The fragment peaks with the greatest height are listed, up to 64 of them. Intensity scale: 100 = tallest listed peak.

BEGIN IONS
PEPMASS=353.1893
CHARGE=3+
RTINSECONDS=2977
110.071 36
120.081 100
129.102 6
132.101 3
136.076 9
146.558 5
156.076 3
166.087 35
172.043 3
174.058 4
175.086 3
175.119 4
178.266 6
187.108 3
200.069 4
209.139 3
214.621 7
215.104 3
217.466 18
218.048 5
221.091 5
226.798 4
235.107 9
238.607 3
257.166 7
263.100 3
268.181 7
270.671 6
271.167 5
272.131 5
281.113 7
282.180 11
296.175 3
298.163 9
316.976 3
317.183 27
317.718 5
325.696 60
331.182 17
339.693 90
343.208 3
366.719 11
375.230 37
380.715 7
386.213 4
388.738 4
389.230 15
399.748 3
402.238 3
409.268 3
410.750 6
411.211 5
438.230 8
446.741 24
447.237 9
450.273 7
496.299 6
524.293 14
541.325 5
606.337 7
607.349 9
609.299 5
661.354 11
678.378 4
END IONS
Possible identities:
1. DRRIHVDF (99%)
Mods: none
Calculated mass: 1056.5465 Da
Mass error: -0.4 ppm
Matched intensity: 53%
Cleavages seen: 6 of 7
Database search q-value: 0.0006
Protein: Peptidyl-prolyl cis-trans isomerase-like 4 (PPIL4, Q8WUA2)
Species: Homo sapiens
Precursor neutral mass: 1056.546 Da
Ion assignments: 166.087 = y1 | 281.113 = y2 | 272.131 = b2 | 214.621 = b3++ | 541.325 = b4 | 271.167 = b4++ | 678.378 = b5 | 339.693 = b5++ | 389.230 = b6++ | 446.741 = b7++ | 263.100 = y2-H2O | 411.211 = b3-NH3 | 524.293 = b4-NH3 | 661.354 = b5-NH3 | 331.182 = b5-NH3++ | 380.715 = b6-NH3++ | 438.230 = b7-NH3++ | 187.108 = int. VD-CO | 215.104 = int. VD | 110.071 = imm. H | 120.081 = imm. F

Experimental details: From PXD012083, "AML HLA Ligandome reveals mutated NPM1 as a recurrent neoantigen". organism=Homo sapiens. Sample details: clinical group: acute myeloid leukemia; extract: HLA-bound peptides (immunoprecipitation). The workflow contained no protease digestion step. The data were collected using HCD fragmentation.